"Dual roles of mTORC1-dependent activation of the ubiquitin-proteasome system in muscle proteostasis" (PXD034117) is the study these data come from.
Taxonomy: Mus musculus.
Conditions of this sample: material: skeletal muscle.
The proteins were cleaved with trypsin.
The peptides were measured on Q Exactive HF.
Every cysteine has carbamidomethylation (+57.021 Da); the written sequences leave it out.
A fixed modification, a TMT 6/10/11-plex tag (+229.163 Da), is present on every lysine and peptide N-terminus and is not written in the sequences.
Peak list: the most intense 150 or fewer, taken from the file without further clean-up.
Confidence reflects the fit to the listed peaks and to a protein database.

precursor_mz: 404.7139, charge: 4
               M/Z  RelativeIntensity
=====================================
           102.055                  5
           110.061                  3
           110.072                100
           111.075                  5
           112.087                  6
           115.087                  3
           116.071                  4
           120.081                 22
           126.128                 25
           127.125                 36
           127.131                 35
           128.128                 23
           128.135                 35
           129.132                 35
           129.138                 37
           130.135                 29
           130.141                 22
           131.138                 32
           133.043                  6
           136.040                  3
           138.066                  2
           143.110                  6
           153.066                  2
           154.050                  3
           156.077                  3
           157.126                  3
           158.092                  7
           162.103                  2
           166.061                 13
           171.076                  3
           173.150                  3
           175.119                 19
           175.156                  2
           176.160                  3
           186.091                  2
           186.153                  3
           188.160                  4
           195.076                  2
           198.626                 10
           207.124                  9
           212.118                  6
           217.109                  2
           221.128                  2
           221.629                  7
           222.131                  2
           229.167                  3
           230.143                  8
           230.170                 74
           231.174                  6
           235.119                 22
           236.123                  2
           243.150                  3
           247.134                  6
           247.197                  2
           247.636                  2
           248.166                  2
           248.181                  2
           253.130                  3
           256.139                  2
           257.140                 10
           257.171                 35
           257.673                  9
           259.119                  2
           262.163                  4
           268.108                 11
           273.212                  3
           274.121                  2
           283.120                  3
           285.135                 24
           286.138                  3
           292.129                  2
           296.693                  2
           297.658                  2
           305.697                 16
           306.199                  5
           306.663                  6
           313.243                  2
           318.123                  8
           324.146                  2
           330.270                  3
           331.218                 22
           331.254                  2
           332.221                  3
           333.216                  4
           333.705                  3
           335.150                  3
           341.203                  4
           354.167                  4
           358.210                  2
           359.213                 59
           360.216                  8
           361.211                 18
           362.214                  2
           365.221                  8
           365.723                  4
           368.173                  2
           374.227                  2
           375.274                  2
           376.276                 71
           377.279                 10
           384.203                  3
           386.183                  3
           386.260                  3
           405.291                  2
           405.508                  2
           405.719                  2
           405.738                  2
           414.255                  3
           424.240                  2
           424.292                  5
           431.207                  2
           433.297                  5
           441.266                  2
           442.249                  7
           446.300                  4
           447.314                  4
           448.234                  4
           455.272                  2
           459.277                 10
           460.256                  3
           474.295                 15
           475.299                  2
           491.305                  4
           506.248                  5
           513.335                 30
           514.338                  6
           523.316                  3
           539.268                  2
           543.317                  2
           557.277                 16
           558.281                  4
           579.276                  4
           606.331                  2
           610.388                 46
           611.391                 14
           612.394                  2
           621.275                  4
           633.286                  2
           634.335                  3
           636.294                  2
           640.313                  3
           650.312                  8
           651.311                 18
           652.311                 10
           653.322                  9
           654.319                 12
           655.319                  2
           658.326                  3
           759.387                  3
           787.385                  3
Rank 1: EM(ox)DTFHPHK
Confidence: very strong
Modified residues: oxidation on M2 | Precursor error: +2.2 ppm | Explained intensity: 69% | Bonds covered: 7 of 8 | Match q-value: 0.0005 | Source protein: Nidogen-1 (Nid1, P10493) | Protein positions: 1181-1189 | Measured neutral mass: 1614.826 Da | Stretches of unproven order: T4-F5
Identified fragments: E immonium = 102.06 | H immonium = 110.07 | H immonium M+1 = 111.08 | F immonium = 120.08 | tag reporter = 126.13 | tag reporter = 127.13 | tag reporter = 127.13 | tag reporter = 128.13 | tag reporter = 128.14 | tag reporter = 129.13 | tag reporter = 129.14 | tag reporter = 130.14 | tag reporter = 130.14 | tag reporter = 131.14 | HP-CO internal = 207.12 | tag ion = 230.17 | tag ion M+1 = 231.17 | HP internal = 235.12 | HP internal M+1 = 236.12 | FH-CO internal = 257.14 | y2^2 = 257.17 | y2^2 M+1 = 257.67 | FH internal = 285.14 | FH internal M+1 = 286.14 | y3^2 = 305.70 | y3^2 M+1 = 306.20 | a1 = 331.22 | a1 M+1 = 332.22 | b1 = 359.21 | b1 M+1 = 360.22 | TFH-H2O internal = 368.17 | y4^2 = 374.23 | y1 = 376.28 | y1 M+1 = 377.28 | TFH internal = 386.18 | b2-CH4SO = 442.25 | b2 = 506.25 | y2 = 513.34 | y2 M+1 = 514.34 | b3-CH4SO = 557.28 | b3-CH4SO M+1 = 558.28 | y3 = 610.39 | y3 M+1 = 611.39 | y3 M+2 = 612.39 | b3 = 621.28 | b4-CH4SO = 658.33